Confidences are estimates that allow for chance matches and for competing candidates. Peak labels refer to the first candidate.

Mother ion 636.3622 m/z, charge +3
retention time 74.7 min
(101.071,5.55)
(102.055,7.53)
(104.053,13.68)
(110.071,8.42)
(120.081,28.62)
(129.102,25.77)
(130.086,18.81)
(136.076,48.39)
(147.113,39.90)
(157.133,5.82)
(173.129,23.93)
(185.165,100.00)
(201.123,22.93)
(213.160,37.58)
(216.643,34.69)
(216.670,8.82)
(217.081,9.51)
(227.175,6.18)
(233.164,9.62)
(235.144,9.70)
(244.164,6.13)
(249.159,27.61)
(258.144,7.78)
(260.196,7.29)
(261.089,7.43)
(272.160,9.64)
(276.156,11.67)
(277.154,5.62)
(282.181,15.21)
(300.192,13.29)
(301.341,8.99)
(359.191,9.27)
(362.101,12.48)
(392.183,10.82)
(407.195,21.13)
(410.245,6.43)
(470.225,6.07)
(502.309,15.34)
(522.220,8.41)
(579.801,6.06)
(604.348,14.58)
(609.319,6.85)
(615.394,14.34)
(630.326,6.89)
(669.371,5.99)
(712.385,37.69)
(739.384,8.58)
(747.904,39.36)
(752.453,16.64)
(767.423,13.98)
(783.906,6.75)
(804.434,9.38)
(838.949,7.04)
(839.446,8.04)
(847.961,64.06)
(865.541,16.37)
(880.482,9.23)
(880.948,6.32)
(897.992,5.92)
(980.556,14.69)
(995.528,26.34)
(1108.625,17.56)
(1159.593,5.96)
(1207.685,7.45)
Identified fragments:
* 147.113 = y1 +K
* 502.309 = y4 +AQR
* 615.394 = y5 +L
* 752.453 = y6 +H
* 865.541 = y7 +L
* 980.556 = y8 +D
* 1108.625 = y9 +Q
* 1207.685 = y10 +V
* 604.348 = y10++
* 712.385 = y12++ +SE
* 747.904 = y13++ +A
* 847.961 = y15++ +SL
* 213.160 = b2 +LV
* 300.192 = b3 +S
* 129.102 = y1-H2O
* 130.086 = y1-NH3
* 739.384 = y13-NH3++
* 838.949 = y15-H2O++
* 839.446 = y15-NH3++
* 282.181 = b3-H2O
* 185.165 = a2
* 173.129 = int. SL-CO
* 201.123 = int. SL
* 217.081 = int. SE
* 272.160 = int. SLA
* 359.191 = int. SLAS
* 101.071 = imm. Q
* 102.055 = imm. E
* 110.071 = imm. H
Top candidate: LVSLASEVQDLHLAQRK (confidence 99%)
Elemental formula: C83H143N25O26 | Explained intensity: 60% | Organism: Mus musculus | Neutral mass: 1906.065 Da

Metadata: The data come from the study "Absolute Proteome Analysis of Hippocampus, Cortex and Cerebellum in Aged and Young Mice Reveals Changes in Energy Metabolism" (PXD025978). The sample was sourced from Mus musculus. Experimental condition: strain: C57BL/10J; extract: SDS lysate, MED FASP LysC and trypsin digest. Digestion enzyme: trypsin. Run on Q Exactive HF, fragmented with HCD.